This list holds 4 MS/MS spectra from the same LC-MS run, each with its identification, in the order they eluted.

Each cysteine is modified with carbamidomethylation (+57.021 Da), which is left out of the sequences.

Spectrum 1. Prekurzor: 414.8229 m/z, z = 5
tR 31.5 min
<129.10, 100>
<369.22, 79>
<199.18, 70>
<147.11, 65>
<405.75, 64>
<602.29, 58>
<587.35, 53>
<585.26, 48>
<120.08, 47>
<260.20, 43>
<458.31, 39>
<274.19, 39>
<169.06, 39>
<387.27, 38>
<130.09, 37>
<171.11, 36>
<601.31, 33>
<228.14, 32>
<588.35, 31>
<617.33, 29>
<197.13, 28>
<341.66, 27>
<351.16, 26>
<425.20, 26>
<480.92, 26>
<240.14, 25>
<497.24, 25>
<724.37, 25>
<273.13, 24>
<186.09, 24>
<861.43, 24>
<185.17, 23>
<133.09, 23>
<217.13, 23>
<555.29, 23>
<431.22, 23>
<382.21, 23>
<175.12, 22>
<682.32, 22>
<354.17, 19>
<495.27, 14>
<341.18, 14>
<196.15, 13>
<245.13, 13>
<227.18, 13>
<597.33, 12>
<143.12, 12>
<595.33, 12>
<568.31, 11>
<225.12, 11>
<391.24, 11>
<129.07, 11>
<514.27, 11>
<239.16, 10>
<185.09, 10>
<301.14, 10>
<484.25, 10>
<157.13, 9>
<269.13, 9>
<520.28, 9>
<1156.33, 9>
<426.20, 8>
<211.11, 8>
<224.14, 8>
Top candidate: IGQTNVQKPDKHEGFMLK
Estimated confidence: near certain, 99%
Other candidates: nothing close
PTMs: none | Protein: Oxysterol-binding protein-related protein 6 (OSBPL6, Q9BZF3) | Residues: 78-95 | Species: Homo sapiens | Order not shown by the fragments: I1-G2, Q3-N5, V6-K8, P9-D10, G14-F15
Identified fragments:
<129.10, 100> <y1-H2O>
<369.22, 79> <none>
<199.18, 70> <none>
<147.11, 65> <y1>
<405.75, 64> <none>
<602.29, 58> <none>
<587.35, 53> <none>
<585.26, 48> <none>
<120.08, 47> <imm. F>
<260.20, 43> <y2>
<458.31, 39> <none>
<274.19, 39> <none>
<169.06, 39> <none>
<387.27, 38> <none>
<130.09, 37> <y1-NH3>
<171.11, 36> <b2>
<601.31, 33> <y10++>
<228.14, 32> <none>
<588.35, 31> <none>
<617.33, 29> <none>
<197.13, 28> <none>
<341.66, 27> <none>
<351.16, 26> <none>
<425.20, 26> <none>
<480.92, 26> <none>
<240.14, 25> <none>
<497.24, 25> <b5-NH3>
<724.37, 25> <y6>
<273.13, 24> <none>
<186.09, 24> <none>
<861.43, 24> <y7>
<185.17, 23> <none>
<133.09, 23> <none>
<217.13, 23> <none>
<555.29, 23> <none>
<431.22, 23> <y7++>
<382.21, 23> <b4-H2O>
<175.12, 22> <none>
<682.32, 22> <none>
<354.17, 19> <none>
<495.27, 14> <y8++>
<341.18, 14> <int(KPD)>
<196.15, 13> <none>
<245.13, 13> <none>
<227.18, 13> <none>
<597.33, 12> <none>
<143.12, 12> <a2>
<595.33, 12> <y5>
<568.31, 11> <none>
<225.12, 11> <none>
<391.24, 11> <y3>
<129.07, 11> <none>
<514.27, 11> <b5>
<239.16, 10> <none>
<185.09, 10> <none>
<301.14, 10> <none>
<484.25, 10> <none>
<157.13, 9> <none>
<269.13, 9> <none>
<520.28, 9> <none>
<1156.33, 9> <none>
<426.20, 8> <none>
<211.11, 8> <none>
<224.14, 8> <none>

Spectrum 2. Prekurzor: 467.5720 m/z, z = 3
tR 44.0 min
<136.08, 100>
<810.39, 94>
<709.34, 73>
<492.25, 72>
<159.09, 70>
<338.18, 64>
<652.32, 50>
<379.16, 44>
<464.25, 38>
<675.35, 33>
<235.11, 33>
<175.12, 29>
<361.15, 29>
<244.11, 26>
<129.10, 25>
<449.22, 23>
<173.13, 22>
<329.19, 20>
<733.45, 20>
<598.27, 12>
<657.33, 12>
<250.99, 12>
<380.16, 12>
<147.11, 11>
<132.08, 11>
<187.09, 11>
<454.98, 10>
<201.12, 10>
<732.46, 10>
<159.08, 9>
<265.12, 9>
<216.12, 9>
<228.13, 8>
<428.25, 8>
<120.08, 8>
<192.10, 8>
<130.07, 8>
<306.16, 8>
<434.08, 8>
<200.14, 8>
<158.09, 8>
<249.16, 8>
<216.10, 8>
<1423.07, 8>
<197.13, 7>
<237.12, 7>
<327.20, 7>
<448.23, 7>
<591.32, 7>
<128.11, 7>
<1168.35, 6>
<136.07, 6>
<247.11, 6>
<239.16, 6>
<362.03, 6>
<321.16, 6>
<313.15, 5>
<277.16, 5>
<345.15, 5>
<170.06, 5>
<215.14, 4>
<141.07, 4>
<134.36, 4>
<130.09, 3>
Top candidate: YTNLVTGWQYR
Estimated confidence: near certain, 99%
Other candidates: nothing close
PTMs: none | Protein: Oxysterol-binding protein-related protein 11 (OSBPL11, Q9BXB4) | Residues: 68-78 | Species: Homo sapiens | Order not shown by the fragments: Y1-T2, W8-Q9
Identified fragments:
<136.08, 100> <imm. Y>
<810.39, 94> <y6>
<709.34, 73> <y5>
<492.25, 72> <b4>
<159.09, 70> <imm. W>
<338.18, 64> <y2>
<652.32, 50> <y4>
<379.16, 44> <b3>
<464.25, 38> <a4>
<675.35, 33> <none>
<235.11, 33> <none>
<175.12, 29> <y1>
<361.15, 29> <b3-H2O>
<244.11, 26> <int(GW)>
<129.10, 25> <none>
<449.22, 23> <y3-NH3>
<173.13, 22> <int(VT-CO)>
<329.19, 20> <int(TNL)>
<733.45, 20> <none>
<598.27, 12> <none>
<657.33, 12> <none>
<250.99, 12> <none>
<380.16, 12> <none>
<147.11, 11> <none>
<132.08, 11> <none>
<187.09, 11> <none>
<454.98, 10> <none>
<201.12, 10> <int(VT)>
<732.46, 10> <none>
<159.08, 9> <none>
<265.12, 9> <b2>
<216.12, 9> <none>
<228.13, 8> <int(NL)>
<428.25, 8> <int(TNLV)>
<120.08, 8> <none>
<192.10, 8> <none>
<130.07, 8> <none>
<306.16, 8> <none>
<434.08, 8> <none>
<200.14, 8> <int(NL-CO)>
<158.09, 8> <y1-NH3>
<249.16, 8> <none>
<216.10, 8> <int(TN)>
<1423.07, 8> <none>
<197.13, 7> <none>
<237.12, 7> <a2>
<327.20, 7> <int(NLV)>
<448.23, 7> <y3-H2O>
<591.32, 7> <b5>
<128.11, 7> <none>
<1168.35, 6> <none>
<136.07, 6> <none>
<247.11, 6> <b2-H2O>
<239.16, 6> <none>
<362.03, 6> <none>
<321.16, 6> <y2-NH3>
<313.15, 5> <none>
<277.16, 5> <none>
<345.15, 5> <int(TGW)>
<170.06, 5> <none>
<215.14, 4> <none>
<141.07, 4> <none>
<134.36, 4> <none>
<130.09, 3> <none>

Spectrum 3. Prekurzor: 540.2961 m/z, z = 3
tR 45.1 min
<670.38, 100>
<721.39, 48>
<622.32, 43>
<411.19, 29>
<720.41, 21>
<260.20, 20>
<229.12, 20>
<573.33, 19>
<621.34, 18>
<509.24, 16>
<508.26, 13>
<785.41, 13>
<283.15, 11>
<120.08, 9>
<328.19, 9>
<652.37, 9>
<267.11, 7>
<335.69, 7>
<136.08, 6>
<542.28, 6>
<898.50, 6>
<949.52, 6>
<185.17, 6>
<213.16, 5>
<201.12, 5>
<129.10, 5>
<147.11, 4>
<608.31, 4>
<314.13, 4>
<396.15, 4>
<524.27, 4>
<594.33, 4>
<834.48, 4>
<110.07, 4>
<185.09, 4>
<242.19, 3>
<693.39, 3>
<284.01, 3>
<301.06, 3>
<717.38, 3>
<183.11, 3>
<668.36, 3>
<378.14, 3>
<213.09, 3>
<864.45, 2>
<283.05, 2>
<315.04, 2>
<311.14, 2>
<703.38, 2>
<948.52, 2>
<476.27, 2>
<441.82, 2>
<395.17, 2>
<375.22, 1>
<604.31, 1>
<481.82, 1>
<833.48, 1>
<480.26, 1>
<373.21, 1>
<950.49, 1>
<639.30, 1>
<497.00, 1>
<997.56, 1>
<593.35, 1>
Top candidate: HEQ[Deamidated]ILVLDPPTDLK
Estimated confidence: near certain, 99%
Other candidates: nothing close
PTMs: deamidation on Q3 | Protein: Vesicle-associated membrane protein-associated protein A (VAPA, Q9P0L0) | Residues: 11-24 | Species: Homo sapiens | Order not shown by the fragments: H1-E2
Identified fragments:
<670.38, 100> <y6>
<721.39, 48> <b6>
<622.32, 43> <b5>
<411.19, 29> <int(DPPT)>
<720.41, 21> <none>
<260.20, 20> <y2>
<229.12, 20> <int(LD)>
<573.33, 19> <y5>
<621.34, 18> <none>
<509.24, 16> <b4>
<508.26, 13> <none>
<785.41, 13> <y7>
<283.15, 11> <none>
<120.08, 9> <none>
<328.19, 9> <int(VLD)>
<652.37, 9> <y6-H2O>
<267.11, 7> <b2>
<335.69, 7> <y6++>
<136.08, 6> <none>
<542.28, 6> <none>
<898.50, 6> <y8>
<949.52, 6> <none>
<185.17, 6> <int(LV-CO)>
<213.16, 5> <int(LV)>
<201.12, 5> <int(LD-CO)>
<129.10, 5> <y1-H2O>
<147.11, 4> <y1>
<608.31, 4> <none>
<314.13, 4> <int(PTD)>
<396.15, 4> <b3>
<524.27, 4> <int(PPTDL)>
<594.33, 4> <none>
<834.48, 4> <b7>
<110.07, 4> <imm. H>
<185.09, 4> <int(DP-CO)>
<242.19, 3> <y2-H2O>
<693.39, 3> <a6>
<284.01, 3> <none>
<301.06, 3> <none>
<717.38, 3> <none>
<183.11, 3> <none>
<668.36, 3> <none>
<378.14, 3> <b3-H2O>
<213.09, 3> <int(DP)>
<864.45, 2> <none>
<283.05, 2> <none>
<315.04, 2> <none>
<311.14, 2> <none>
<703.38, 2> <b6-H2O>
<948.52, 2> <none>
<476.27, 2> <y4>
<441.82, 2> <none>
<395.17, 2> <none>
<375.22, 1> <y3>
<604.31, 1> <b5-H2O>
<481.82, 1> <none>
<833.48, 1> <none>
<480.26, 1> <none>
<373.21, 1> <none>
<950.49, 1> <none>
<639.30, 1> <none>
<497.00, 1> <none>
<997.56, 1> <y9>
<593.35, 1> <none>

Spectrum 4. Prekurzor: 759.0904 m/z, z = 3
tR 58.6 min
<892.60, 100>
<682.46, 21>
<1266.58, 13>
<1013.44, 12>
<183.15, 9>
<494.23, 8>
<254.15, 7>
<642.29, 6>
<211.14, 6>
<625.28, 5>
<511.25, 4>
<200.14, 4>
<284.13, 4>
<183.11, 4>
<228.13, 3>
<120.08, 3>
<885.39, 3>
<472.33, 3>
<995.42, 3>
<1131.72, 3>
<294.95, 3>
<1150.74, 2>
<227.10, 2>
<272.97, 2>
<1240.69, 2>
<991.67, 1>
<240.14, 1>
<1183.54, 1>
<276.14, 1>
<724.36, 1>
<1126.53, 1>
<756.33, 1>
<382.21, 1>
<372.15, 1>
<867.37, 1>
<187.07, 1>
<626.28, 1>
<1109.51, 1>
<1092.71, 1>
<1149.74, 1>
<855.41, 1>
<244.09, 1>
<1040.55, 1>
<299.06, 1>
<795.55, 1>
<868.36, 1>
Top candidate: QVGPEMGGEQLGTVPLPILLAR
Estimated confidence: near certain, 99%
Other candidates: nothing close
PTMs: none | Protein: Mitoguardin 2 (MIGA2, Q7L4E1) | Residues: 74-95 | Species: Homo sapiens | Order not shown by the fragments: Q1-V2, G3-P4, P17-I18, L19-R22
Identified fragments:
<892.60, 100> <y8>
<682.46, 21> <y6>
<1266.58, 13> <b13-H2O>
<1013.44, 12> <b10>
<183.15, 9> <int(PL-CO)>
<494.23, 8> <b5-NH3>
<254.15, 7> <int(VGP)>
<642.29, 6> <b6>
<211.14, 6> <int(PL)>
<625.28, 5> <none>
<511.25, 4> <b5>
<200.14, 4> <a2>
<284.13, 4> <int(GPE)>
<183.11, 4> <none>
<228.13, 3> <b2>
<120.08, 3> <none>
<885.39, 3> <b9>
<472.33, 3> <y4>
<995.42, 3> <b10-H2O>
<1131.72, 3> <y11-H2O>
<294.95, 3> <none>
<1150.74, 2> <none>
<227.10, 2> <int(PE)>
<272.97, 2> <none>
<1240.69, 2> <none>
<991.67, 1> <y9>
<240.14, 1> <none>
<1183.54, 1> <b12>
<276.14, 1> <none>
<724.36, 1> <none>
<1126.53, 1> <b11>
<756.33, 1> <b8>
<382.21, 1> <b4>
<372.15, 1> <int(GGEQ)>
<867.37, 1> <b9-H2O>
<187.07, 1> <int(GE)>
<626.28, 1> <none>
<1109.51, 1> <b11-NH3>
<1092.71, 1> <y10>
<1149.74, 1> <y11>
<855.41, 1> <none>
<244.09, 1> <int(GGE)>
<1040.55, 1> <none>
<299.06, 1> <none>
<795.55, 1> <y7>
<868.36, 1> <b9-NH3>

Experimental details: Derived from Homo sapiens. The proteins had been digested by trypsin. Fragmentation | HCD.